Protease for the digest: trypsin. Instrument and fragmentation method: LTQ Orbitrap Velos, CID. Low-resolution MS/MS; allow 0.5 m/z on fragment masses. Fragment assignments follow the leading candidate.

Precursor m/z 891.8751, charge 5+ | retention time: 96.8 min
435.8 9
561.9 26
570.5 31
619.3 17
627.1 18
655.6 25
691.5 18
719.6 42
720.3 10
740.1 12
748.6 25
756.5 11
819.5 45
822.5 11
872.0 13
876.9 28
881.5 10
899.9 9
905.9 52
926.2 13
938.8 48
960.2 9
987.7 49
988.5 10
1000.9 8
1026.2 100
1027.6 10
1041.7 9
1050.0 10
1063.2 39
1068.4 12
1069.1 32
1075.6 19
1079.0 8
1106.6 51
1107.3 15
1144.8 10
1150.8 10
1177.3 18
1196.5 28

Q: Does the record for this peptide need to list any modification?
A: Yes, this peptide has a TMT 6/10/11-plex tag on the N-terminus, a TMT 6/10/11-plex tag on K20, a TMT 6/10/11-plex tag on K27 and a TMT 6/10/11-plex tag on K31.

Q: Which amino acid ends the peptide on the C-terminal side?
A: Lysine [K].

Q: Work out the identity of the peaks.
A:
- 655.6: y_7^2
- 819.5: y_15^3
- 876.9: y_17^3 +GD
- 905.9: y_18^3 +S
- 938.8: y_19^3 +V
- 987.7: y_20^3 +F
- 1026.2: y_21^3 +D
- 1106.6: y_23^3 +LQ
- 1144.8: y_24^3 +D
- 1177.3: y_25^3 +P
- 619.3: b_3 +(tmt)-EFL
- 756.5: b_4 +H
- 435.8: b_5^2 +N
- 570.5: b_8^2 +GPD
- 627.1: b_9^2 +L
- 748.6: b_11^2 +QD
- 1000.9: b_16^2
- 1150.8: b_19^2 +LAD

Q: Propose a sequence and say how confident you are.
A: (tmt)-EFLHNGPDLQDFVSGDLADK(tmt)STWDEYK(tmt)GNLK(tmt) - high, 99%

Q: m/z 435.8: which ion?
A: m/z 435.8 represents b_5^2, namely the first 5 residues (EFLHN), charge 2+.

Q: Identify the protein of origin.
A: Lipoyl synthase, mitochondrial (Lias, Q99M04), residues 36 to 66.

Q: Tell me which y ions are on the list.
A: y7, y15, y17, y18, y19, y20, y21, y23, y24 and y25.

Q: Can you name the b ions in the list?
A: b3, b4, b5, b8, b9, b11, b16 and b19.